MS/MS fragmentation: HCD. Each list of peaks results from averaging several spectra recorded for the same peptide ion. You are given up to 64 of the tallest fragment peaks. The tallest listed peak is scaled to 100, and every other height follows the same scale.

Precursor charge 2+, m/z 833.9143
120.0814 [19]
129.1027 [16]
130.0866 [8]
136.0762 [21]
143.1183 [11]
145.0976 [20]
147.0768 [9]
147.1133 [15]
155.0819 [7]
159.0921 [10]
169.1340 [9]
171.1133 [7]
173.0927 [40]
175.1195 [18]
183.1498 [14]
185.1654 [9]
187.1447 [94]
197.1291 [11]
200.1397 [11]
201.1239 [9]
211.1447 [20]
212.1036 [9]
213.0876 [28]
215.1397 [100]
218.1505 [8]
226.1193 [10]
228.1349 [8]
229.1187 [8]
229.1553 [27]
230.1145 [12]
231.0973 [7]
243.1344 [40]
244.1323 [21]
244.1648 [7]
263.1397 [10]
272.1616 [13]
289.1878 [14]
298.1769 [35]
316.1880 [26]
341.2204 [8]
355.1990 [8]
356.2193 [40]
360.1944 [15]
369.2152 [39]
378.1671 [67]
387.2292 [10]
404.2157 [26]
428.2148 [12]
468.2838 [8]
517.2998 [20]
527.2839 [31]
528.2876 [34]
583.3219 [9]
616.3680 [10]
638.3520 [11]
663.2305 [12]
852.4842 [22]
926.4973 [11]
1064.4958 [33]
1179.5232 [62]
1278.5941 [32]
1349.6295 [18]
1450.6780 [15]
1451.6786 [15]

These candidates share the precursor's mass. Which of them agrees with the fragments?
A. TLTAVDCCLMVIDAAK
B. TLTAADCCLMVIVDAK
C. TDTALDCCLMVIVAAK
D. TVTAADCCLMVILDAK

A: TLTAVDCCLMVIDAAK. Count of matched b and y ions: 9 for A, 5 for B, 3 for C and 3 for D.

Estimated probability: 0.99
Ion assignments:
y1 147.1133
y2 218.1505
y3 289.1878
y4 404.2157
y5 517.2998
y6 616.3680
b2 215.1397
b3 316.1880
b4 387.2292
y1-H2O 129.1027
y1-NH3 130.0866
y2-H2O 200.1397
y2-NH3 201.1239
y3-NH3 272.1616
b2-H2O 197.1291
b3-H2O 298.1769
b4-H2O 369.2152
b5-H2O 468.2838
a2 187.1447